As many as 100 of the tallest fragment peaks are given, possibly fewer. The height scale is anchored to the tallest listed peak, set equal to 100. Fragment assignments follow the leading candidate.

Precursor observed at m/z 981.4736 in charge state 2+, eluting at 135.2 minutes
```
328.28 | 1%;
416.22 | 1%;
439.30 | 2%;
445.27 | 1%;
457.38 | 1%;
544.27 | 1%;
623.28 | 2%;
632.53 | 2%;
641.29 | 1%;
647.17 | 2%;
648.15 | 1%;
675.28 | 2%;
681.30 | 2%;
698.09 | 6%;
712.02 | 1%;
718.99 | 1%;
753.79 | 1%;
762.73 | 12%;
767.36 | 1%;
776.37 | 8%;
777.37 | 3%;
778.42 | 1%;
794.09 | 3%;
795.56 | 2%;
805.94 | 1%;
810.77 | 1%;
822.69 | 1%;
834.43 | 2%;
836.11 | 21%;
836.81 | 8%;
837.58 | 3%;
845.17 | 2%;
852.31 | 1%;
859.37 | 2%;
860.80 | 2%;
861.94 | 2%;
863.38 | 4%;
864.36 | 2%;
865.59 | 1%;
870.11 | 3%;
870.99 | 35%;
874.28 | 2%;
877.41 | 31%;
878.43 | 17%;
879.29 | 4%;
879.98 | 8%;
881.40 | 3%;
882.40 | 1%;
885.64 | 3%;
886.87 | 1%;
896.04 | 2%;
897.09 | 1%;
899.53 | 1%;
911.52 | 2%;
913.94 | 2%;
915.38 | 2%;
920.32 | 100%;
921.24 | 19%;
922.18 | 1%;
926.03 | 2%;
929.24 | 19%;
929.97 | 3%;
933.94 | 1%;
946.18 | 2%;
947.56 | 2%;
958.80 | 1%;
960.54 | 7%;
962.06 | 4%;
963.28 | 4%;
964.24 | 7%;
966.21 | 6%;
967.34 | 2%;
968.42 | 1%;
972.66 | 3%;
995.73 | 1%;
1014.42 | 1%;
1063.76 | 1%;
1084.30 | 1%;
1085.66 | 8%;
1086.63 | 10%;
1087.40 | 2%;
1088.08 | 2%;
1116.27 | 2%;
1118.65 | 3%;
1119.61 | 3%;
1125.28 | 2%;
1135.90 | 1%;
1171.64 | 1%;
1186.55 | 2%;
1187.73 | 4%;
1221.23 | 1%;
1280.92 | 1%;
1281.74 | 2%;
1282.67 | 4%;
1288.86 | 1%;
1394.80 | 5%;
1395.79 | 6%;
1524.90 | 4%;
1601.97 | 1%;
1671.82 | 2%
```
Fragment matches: 1085.66 = y10 | 1186.55 = y11 | 776.37 = b5 | 877.41 = b6 | 1118.65 = b9 | 1281.74 = b10 | 1394.80 = b11 | 859.37 = b6-18 | 972.66 = precursor-18^2 | 777.37 = b5 iso1 | 878.43 = b6 iso1 | 1395.79 = b11 iso1
Top hit: [TMT6plex]-GEQMTTPGSYIEFSVS
Estimated confidence: 0.90
Other candidates: none
Mods: a TMT 6/10/11-plex tag on the N-terminus; Formula: C83[13C]4H133N18[15N]O30S; Theoretical neutral mass: 1960.9291 Da; Mass error: +1.8 ppm; Bonds covered: 5 of 15; Species: Paratrimastix pyriformis; Neutral mass: 1960.933 Da; Cleavage: one end was not made by the enzyme; Residues whose order the peaks leave open: G1-T5, P7-S9, E12-S16

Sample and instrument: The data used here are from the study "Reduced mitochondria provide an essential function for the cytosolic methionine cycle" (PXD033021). Sample origin: Paratrimastix pyriformis. The sample: material: cells; tmt channels: differential centrifugation subcellular fractions (LOPIT). The sample was digested using trypsin. The mass spectrometer used was Orbitrap Fusion, with CID as the fragmentation method. Fragment m/z values are accurate only to about 0.5.